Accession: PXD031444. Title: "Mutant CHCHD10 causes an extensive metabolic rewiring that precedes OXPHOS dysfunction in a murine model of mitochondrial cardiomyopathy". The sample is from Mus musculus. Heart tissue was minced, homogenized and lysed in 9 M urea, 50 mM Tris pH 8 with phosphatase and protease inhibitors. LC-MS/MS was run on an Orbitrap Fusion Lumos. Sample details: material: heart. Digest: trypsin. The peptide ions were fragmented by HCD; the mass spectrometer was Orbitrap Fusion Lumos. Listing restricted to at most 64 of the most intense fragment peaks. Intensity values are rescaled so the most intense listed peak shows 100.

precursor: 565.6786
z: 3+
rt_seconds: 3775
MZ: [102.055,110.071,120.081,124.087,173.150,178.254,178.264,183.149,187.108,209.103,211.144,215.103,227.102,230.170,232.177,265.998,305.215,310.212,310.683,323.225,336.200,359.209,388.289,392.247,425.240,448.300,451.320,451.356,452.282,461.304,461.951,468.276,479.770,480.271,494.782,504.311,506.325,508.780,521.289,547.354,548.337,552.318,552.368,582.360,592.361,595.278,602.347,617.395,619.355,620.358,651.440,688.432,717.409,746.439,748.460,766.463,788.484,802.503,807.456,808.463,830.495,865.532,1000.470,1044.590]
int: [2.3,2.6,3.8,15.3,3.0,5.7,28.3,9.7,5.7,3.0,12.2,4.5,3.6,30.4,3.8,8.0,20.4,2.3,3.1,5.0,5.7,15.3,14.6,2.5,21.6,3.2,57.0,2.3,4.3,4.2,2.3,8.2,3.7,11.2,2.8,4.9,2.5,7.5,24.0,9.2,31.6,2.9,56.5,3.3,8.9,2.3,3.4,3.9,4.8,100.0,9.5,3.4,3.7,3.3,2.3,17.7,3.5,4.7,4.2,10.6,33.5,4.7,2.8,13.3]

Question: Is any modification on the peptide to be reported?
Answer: Modified: yes (a TMTpro tag on the N-terminus and a TMTpro tag on K10).

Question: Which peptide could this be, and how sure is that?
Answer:
#1 [TMTpro]-SEVPLVDVTK[TMTpro], probability 99%

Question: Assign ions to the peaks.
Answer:
620.358  b3+
451.320  y1+
552.368  y2+
830.495  b5+
521.289  b2+
425.240  int(PLVD)
305.215  intact tag
766.463  y4+
1044.590  b7+
211.144  int(PL)
183.149  int(PL-CO)
651.440  y3+
592.361  a3+
187.108  int(VD-CO)
802.503  a5+
865.532  y5+
215.103  int(VD)
717.409  b4+
602.347  b3-H2O+
392.247  b1+
102.055  E immonium
310.212  int(VPL)

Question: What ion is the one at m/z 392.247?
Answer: The peak at m/z 392.247 is b1+: the first residue (S), charge 1+.